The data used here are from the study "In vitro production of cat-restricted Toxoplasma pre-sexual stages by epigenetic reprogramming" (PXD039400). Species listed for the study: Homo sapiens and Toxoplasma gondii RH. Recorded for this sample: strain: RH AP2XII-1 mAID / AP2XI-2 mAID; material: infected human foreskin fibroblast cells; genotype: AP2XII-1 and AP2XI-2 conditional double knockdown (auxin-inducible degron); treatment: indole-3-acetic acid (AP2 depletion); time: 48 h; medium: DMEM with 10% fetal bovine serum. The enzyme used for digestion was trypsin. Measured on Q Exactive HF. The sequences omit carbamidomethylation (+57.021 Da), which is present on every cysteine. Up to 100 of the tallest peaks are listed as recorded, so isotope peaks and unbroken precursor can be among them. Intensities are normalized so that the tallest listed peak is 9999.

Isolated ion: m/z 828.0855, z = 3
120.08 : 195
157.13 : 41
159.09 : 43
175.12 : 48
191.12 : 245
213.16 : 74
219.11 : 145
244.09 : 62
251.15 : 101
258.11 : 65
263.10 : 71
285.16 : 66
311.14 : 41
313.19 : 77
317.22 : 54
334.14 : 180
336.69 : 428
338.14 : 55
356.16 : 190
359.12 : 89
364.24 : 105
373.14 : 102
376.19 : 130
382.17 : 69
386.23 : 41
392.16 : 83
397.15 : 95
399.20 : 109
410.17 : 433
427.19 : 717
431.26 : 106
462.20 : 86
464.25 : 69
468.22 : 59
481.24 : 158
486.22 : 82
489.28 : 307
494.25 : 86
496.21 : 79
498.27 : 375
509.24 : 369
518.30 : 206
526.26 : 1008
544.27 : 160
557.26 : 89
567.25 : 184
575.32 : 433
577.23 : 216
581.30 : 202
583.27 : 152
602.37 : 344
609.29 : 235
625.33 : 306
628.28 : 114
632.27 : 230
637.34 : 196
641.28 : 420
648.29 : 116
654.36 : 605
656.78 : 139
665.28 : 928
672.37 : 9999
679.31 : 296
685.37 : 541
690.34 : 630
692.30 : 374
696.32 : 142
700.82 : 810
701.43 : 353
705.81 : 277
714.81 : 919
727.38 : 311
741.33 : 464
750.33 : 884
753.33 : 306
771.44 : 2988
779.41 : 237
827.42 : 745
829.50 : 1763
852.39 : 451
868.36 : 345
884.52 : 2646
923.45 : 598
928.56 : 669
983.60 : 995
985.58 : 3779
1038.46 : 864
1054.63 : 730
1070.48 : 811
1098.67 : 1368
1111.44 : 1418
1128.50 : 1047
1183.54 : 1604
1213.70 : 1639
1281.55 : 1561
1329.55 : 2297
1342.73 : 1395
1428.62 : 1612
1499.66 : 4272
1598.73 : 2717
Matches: {"AFDQDGWLHSGDVAVIVPGSNAVK": "99%"}
PTMs: none
Calculated mass: 2481.2288 Da
Error: +2.3 ppm
Share of listed intensity explained: 57%
Cleavages seen: 15 of 23
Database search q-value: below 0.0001
From protein: Long-chain fatty acid CoA ligase, putative (BN1205_103635, V4YTZ2)
Protein's organism: Toxoplasma gondii
Precursor neutral mass: 2481.235 Da
Stretches of unproven order: A1-F2, G6-H9, S10-D12, A22-K24
Identified fragments: 120.08 [F immonium]; 159.09 [W immonium]; 191.12 [a2]; 213.16 [int VI]; 219.11 [b2]; 244.09 [int DQ]; 251.15 [int LH]; 263.10 [int FD]; 285.16 [int NAV]; 317.22 [y3]; 334.14 [b3]; 336.69 [y7²⁺]; 356.16 [int PGSN]; 359.12 [int DQD]; 386.23 [y8²⁺]; 397.15 [int HSGD]; 427.19 [int PGSNA]; 431.26 [y4]; 462.20 [b4]; 518.30 [y5]; 526.26 [int PGSNAV]; 575.32 [y6]; 577.23 [b5]; 654.36 [y7-H2O]; 665.28 [b12²⁺]; 672.37 [y7]; 705.81 [b13-H2O²⁺]; 714.81 [b13²⁺]; 741.33 [b14-H2O²⁺]; 750.33 [b14²⁺]; 771.44 [y8]; 884.52 [y9]; 983.60 [y10]; 1054.63 [y11]; 1070.48 [b9]; 1329.55 [b12]; 1428.62 [b13]; 1499.66 [b14]; 1598.73 [b15]
Further peaks fit a co-eluting peptide: ALQEDLGVQVLLNSR (2+), giving 175.12 [y1]; 313.19 [b3]; 376.19 [y3]; 489.28 [y4]; 557.26 [b5]; 602.37 [y5]; 701.43 [y6]; 829.50 [y7]; 928.56 [y8]; 985.58 [y9]; 1098.67 [y10]; 1213.70 [y11]; 1342.73 [y12]